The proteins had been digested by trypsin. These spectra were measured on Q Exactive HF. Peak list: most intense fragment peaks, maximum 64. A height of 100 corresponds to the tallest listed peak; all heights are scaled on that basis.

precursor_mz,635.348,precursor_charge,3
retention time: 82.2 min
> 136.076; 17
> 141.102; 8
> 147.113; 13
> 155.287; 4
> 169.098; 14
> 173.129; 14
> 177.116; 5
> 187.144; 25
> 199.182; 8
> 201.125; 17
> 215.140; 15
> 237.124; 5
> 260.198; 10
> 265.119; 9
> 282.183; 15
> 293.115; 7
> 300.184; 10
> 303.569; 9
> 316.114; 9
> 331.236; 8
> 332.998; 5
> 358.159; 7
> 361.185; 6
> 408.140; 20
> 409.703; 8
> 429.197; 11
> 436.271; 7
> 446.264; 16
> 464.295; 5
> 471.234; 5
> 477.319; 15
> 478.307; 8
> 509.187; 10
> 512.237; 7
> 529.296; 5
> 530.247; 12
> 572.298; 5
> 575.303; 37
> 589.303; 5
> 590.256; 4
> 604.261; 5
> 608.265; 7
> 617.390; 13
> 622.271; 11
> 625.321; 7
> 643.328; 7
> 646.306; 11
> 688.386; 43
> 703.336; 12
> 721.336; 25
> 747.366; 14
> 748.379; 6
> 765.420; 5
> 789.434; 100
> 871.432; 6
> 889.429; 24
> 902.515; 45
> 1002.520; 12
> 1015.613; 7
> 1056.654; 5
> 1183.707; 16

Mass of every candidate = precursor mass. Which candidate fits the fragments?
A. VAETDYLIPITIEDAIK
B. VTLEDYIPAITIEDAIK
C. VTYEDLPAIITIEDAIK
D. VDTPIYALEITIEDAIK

Final answer: C, VTYEDLPAIITIEDAIK. The matched b and y ions number 9 for A, 12 for B, 15 for C and 9 for D.

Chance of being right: 0.99
Assignments: Y immonium at 136.076; int. PA-CO at 141.102; y1 at 147.113; int. PA at 169.098; a2 at 173.129; int. IT-CO at 187.144; b2 at 201.125; int. IT at 215.140; int. TY-CO at 237.124; y2 at 260.198; int. TY at 265.119; int. LPA at 282.183; int. YE at 293.115; int. EDA at 316.114; y3 at 331.236; int. EDL at 358.159; int. YED at 408.140; int. IEDA at 429.197; y4 at 446.264; int. TYED at 509.187; y5 at 575.303; b5-H2O at 590.256; b5 at 608.265; y6 at 688.386; b6-H2O at 703.336; b6 at 721.336; y7 at 789.434; b8-H2O at 871.432; b8 at 889.429; y8 at 902.515; b9 at 1002.520; y9 at 1015.613; y11 at 1183.707